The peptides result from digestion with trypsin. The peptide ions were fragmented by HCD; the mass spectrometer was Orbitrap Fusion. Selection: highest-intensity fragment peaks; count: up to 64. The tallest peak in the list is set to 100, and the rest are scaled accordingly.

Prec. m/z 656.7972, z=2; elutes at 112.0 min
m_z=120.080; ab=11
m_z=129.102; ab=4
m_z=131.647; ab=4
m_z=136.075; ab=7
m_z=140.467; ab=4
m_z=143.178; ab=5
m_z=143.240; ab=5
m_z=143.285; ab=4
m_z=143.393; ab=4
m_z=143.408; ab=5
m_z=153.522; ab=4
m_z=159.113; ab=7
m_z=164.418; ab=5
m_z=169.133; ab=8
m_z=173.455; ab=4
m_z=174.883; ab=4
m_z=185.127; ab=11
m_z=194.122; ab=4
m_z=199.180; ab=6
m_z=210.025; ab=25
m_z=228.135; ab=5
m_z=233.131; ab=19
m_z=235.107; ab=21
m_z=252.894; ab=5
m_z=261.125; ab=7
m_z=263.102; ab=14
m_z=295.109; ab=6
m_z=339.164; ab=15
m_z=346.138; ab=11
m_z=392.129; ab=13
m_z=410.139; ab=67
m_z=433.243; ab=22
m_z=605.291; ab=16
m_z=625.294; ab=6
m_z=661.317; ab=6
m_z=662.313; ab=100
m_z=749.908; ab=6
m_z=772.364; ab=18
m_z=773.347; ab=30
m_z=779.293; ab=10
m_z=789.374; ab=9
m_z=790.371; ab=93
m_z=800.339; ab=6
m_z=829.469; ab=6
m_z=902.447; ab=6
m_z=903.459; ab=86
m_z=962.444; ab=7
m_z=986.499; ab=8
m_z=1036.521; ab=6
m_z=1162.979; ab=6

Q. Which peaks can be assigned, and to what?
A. y6 at 662.313; y7 at 790.371; y8 at 903.459; b3 at 410.139; y7-NH3 at 773.347; y3 at 433.243; a2 at 235.107; internal M[+15.9949]I-CO at 233.131; y7-H2O at 772.364; y5 at 605.291; b2 at 263.102; b3-H2O at 392.129; y1 at 185.127; b3-CH4SO at 346.138; imm F at 120.080; y9-CH4SO at 986.499; internal M[+15.9949]I at 261.125; internal FM[+15.9949] at 295.109

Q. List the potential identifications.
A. DFM[+15.9949]IQGGDFTR[+10.0083]
Assignment confidence: almost certain

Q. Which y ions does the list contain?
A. y1, y3, y5, y6, y7 and y8.